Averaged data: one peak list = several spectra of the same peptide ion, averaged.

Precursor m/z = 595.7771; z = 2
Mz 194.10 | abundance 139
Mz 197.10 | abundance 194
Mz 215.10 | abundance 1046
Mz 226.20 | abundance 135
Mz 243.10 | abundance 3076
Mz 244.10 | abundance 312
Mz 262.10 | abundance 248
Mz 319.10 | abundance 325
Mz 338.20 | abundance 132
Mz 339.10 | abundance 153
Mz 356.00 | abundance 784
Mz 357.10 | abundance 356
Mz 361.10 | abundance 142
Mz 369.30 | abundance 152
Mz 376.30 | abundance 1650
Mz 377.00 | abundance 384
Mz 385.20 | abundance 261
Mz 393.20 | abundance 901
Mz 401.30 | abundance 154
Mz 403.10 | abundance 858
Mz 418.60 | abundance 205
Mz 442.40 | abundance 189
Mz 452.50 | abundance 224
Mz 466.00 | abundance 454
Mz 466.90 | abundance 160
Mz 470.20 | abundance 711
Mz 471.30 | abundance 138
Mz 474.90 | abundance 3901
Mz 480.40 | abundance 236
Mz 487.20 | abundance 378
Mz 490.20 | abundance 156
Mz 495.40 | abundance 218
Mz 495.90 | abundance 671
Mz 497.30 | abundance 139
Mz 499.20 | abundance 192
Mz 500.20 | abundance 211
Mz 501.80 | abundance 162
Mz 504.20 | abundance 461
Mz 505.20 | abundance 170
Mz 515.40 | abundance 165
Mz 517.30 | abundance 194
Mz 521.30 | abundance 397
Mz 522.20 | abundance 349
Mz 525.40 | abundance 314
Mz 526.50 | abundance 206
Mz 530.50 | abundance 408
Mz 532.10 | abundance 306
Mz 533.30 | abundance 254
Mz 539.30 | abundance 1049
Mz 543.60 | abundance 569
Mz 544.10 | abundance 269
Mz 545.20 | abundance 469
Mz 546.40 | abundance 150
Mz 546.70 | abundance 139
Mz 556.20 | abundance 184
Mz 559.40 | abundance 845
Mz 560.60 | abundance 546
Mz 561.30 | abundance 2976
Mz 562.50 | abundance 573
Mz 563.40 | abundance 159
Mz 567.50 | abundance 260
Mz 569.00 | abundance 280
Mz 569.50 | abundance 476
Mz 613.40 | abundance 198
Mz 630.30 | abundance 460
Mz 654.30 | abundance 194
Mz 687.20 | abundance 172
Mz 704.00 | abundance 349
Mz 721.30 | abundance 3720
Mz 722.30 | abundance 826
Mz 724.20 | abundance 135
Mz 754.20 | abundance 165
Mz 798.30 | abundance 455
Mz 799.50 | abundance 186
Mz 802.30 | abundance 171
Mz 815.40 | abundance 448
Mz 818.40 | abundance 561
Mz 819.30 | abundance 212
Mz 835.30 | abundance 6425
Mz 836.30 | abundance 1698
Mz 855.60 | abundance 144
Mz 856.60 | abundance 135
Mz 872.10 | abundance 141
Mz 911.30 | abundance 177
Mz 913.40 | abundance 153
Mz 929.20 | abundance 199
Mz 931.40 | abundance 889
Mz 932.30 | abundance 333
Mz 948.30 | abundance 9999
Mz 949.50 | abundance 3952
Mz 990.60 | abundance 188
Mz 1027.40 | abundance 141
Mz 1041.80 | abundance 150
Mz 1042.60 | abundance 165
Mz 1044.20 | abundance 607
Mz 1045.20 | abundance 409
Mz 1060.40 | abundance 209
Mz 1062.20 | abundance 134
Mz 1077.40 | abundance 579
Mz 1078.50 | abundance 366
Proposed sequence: IELNC(cam)GQGGDK
Match confidence: secure
Modifications: carbamidomethylation on C5 | Monoisotopic mass: 1189.5397 Da | Backbone bonds with an ion: 9 of 10 | Protein's organism: Schizosaccharomyces pombe
Explained peaks: 215.10 [a2] | 243.10 [b2] | 262.10 [y2] | 319.10 [y3] | 376.30 [y4] | 470.20 [b4] | 471.30 [b4 iso1] | 474.90 [y9^2] | 487.20 [y5-NH3] | 504.20 [y5] | 505.20 [y5 iso1] | 539.30 [y10^2] | 544.10 [y6-NH3] | 561.30 [y6] | 630.30 [b5] | 721.30 [y7] | 722.30 [y7 iso1] | 798.30 [b7-NH3] | 815.40 [b7] | 835.30 [y8] | 836.30 [y8 iso1] | 931.40 [y9-NH3] | 932.30 [y9-NH3 iso1] | 948.30 [y9] | 1060.40 [y10-NH3] | 1077.40 [y10] | 1078.50 [y10 iso1]

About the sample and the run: Organism(s): Schizosaccharomyces pombe. Frag. method: CID. Fragment tolerance: 0.5 m/z.